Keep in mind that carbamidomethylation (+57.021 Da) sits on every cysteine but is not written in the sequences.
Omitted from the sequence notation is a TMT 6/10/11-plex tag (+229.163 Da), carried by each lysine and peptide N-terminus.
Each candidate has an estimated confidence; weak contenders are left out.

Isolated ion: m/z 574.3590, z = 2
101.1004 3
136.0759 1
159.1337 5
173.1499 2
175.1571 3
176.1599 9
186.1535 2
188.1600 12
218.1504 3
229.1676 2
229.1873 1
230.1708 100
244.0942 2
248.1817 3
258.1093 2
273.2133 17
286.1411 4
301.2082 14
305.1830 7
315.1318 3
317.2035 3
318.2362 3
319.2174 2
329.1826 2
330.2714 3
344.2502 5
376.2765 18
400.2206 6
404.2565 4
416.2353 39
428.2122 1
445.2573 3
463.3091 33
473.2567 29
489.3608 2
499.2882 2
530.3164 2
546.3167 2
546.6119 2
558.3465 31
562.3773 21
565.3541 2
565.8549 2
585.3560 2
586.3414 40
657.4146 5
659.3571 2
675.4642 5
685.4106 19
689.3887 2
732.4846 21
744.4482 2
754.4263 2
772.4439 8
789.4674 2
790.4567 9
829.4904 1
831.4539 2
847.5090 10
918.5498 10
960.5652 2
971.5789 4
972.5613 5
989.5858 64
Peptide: ADGIVSK - 0.99
Calculated monoisotopic mass: 1146.7014 Da; Precursor mass error: +1.8 ppm; Backbone bonds with an ion: 6 of 6; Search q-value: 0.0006; Neutral mass: 1146.703 Da; Stretches of unproven order: none
Ion assignments: {"230.1708": "cleaved tag", "273.2133": "a1", "286.1411": "DGI internal", "301.2082": "b1", "376.2765": "y1", "416.2353": "b2", "445.2573": "a3", "463.3091": "y2", "473.2567": "b3", "558.3465": "a4", "562.3773": "y3", "565.3541": "parent-H2O^2", "565.8549": "parent-H2O^2 13C", "586.3414": "b4", "657.4146": "a5", "675.4642": "y4", "685.4106": "b5", "732.4846": "y5", "744.4482": "a6", "754.4263": "b6-H2O", "772.4439": "b6", "847.5090": "y6"}

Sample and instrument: Taxonomy: Mus musculus. The study asks how a stem-loop in the 5' UTR of mouse Hoxa9 mRNA recruits ribosomes through rRNA expansion segment ES9S. RNA-protein complexes were pulled down with 4xS1m-aptamer fusion RNAs (Hoxa9 elements P3 and P4 in C3H/10T1/2 cell lysate; Hoxa9 IRES180 and an unrelated viral IRES in E11.5 embryo lysate) against an aptamer-only control, and quantified by TMT 6plex. 4xS1m aptamer RNA affinity pulldown from cryomilled lysates, RNase A elution, reduction/alkylation, trypsin digestion, C18 desalting, TMT 6plex labelling; nano-UPLC C18 180 min gradient, Orbitrap Elite data-dependent top-15 HCD. Sample details: strain: C3H/10T1/2; material: cell lysate; extract: 4xS1m aptamer RNA pulldown, RNase A eluate. Proteins were digested with trypsin. The instrument was LTQ Orbitrap Elite, and the fragmentation method was HCD.